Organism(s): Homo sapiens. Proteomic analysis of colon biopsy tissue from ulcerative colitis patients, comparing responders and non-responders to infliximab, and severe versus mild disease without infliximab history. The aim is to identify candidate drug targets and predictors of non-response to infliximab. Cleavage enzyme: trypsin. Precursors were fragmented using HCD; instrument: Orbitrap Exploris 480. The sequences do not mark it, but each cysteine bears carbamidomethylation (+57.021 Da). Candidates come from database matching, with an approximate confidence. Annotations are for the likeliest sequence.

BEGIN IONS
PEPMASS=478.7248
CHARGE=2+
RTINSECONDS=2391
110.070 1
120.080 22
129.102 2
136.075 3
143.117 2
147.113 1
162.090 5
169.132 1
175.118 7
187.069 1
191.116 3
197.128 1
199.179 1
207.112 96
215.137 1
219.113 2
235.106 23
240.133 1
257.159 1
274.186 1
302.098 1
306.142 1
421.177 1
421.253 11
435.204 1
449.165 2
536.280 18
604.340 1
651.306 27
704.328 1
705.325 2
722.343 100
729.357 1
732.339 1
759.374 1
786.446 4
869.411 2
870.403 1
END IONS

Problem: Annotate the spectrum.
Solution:
175.118: y1
274.186: y2
421.253: y3
536.280: y4
651.306: y5
722.343: y6
869.411: y7
435.204: y7 2+
235.106: b2
306.142: b3
257.159: y2-NH3
704.328: y6-H2O
207.112: a2
187.069: internal AD
191.116: internal FA-CO
219.113: internal FA
302.098: internal ADD
449.165: internal FADD
120.080: imm. F

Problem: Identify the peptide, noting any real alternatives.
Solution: SFADDFVR
Est. probability: 99%

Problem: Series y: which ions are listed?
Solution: y1, y2, y3, y4, y5, y6 and y7.

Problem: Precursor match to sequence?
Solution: The calculated m/z is 478.7272, so the error is -5.1 ppm.

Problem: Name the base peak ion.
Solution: m/z 722.343 represents y6, namely the last 6 residues (ADDFVR), charge 1+.